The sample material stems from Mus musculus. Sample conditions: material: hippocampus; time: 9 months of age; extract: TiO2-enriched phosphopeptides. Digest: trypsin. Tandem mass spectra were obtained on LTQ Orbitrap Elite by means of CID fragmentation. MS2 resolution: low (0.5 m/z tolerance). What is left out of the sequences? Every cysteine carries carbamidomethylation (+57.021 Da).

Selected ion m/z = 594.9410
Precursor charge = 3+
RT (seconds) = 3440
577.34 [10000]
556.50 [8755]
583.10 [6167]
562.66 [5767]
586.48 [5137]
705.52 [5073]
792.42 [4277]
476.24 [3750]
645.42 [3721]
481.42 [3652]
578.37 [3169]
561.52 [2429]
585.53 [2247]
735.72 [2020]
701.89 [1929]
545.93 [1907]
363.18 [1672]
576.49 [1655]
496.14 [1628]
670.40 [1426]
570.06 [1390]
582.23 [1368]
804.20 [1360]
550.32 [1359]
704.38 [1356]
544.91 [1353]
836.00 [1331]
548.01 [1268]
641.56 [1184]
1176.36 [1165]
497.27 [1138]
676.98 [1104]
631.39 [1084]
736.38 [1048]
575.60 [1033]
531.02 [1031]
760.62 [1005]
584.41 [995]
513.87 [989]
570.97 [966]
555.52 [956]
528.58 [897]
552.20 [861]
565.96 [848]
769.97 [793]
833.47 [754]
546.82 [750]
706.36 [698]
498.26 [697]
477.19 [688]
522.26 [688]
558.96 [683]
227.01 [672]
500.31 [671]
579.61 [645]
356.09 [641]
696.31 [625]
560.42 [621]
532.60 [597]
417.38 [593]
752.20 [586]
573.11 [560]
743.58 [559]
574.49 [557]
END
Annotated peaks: y3 +TDK at 363.18, y4 +I at 476.24, y6 +DI at 704.38, y7 +E at 833.47, y7++ at 417.38, y8++ +K at 481.42, y10++ +PI at 586.48, y11++ +T(+79.97) at 676.98, y12++ +G at 705.52, y14+++ +DE at 552.20, y12-H2O++ at 696.31, b2-H2O at 227.01, b3-H2O at 356.09, b7-H2O at 804.20, b10-H2O at 1176.36, b11-H2O++ at 645.42, b12-H2O++ at 701.89, precursor-H3PO4+++ at 562.66, y4 isotope at 477.19
Candidates, best first:
* EDEGT(+79.97)PIKEDIITDK (0.99)
Chemical formula: C72H120N17O33P; Theoretical neutral mass: 1781.7972 Da; Precursor error: +2.2 ppm; Explained intensity: 35%; Bond coverage: 9 of 14; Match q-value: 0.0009; Taxon: Mus musculus; Residues the ladder does not order: D2-E3, P6-I7, D10-I11, T13-K15